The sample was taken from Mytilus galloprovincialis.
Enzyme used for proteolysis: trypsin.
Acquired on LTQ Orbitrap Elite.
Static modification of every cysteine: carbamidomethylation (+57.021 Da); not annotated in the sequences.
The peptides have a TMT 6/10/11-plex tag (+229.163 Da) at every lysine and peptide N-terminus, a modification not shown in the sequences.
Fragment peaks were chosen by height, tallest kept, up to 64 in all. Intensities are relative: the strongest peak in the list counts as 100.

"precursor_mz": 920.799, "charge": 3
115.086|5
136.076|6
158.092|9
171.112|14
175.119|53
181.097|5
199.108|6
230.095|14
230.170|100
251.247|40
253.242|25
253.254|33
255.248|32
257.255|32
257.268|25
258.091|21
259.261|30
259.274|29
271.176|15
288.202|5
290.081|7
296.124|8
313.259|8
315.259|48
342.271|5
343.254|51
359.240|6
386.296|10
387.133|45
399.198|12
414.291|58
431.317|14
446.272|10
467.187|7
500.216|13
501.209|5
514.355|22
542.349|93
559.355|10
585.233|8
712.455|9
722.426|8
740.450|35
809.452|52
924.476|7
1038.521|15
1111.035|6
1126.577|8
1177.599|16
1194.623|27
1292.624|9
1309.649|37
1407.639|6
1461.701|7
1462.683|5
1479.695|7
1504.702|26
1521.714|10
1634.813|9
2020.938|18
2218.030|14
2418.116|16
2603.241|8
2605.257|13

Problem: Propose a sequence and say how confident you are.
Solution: IAQPTPCEIPDDRNDSYLSALR
Certainty: secure
Also possible: n/a

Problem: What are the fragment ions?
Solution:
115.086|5 ?
136.076|6 imm. Y
158.092|9 y1-17
171.112|14 internal PT-28
175.119|53 y1
181.097|5 internal PT-18
199.108|6 internal PT
230.095|14 internal PC-28
230.170|100 intact tag
251.247|40 ?
253.242|25 ?
253.254|33 ?
255.248|32 ?
257.255|32 ?
257.268|25 ?
258.091|21 internal PC
259.261|30 ?
259.274|29 ?
271.176|15 y2-17
288.202|5 y2
290.081|7 internal CE
296.124|8 ?
313.259|8 ?
315.259|48 a1
342.271|5 ?
343.254|51 b1
359.240|6 y3
386.296|10 a2
387.133|45 internal PCE
399.198|12 ?
414.291|58 b2
431.317|14 ?
446.272|10 y4
467.187|7 ?
500.216|13 internal PCEI
501.209|5 ?
514.355|22 a3
542.349|93 b3
559.355|10 y5
585.233|8 internal PTPCE
712.455|9 a5
722.426|8 y6
740.450|35 b5
809.452|52 y7
924.476|7 y8
1038.521|15 y9
1111.035|6 ?
1126.577|8 b8
1177.599|16 y10-17
1194.623|27 y10
1292.624|9 y11-17
1309.649|37 y11
1407.639|6 y12-17
1461.701|7 ?
1462.683|5 ?
1479.695|7 ?
1504.702|26 y13-17
1521.714|10 ?
1634.813|9 y14
2020.938|18 y17
2218.030|14 ?
2418.116|16 y21
2603.241|8 ?
2605.257|13 ?

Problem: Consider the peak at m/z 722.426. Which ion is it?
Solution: The signal at m/z 722.426 corresponds to y6, namely the last 6 residues (YLSALR), charge 1+.

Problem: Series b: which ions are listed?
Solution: b1, b2, b3, b5 and b8.

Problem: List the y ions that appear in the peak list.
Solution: y1, y2, y3, y4, y5, y6, y7, y8, y9, y10, y11, y14, y17 and y21.

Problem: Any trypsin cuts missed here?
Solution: n = 1; after R13.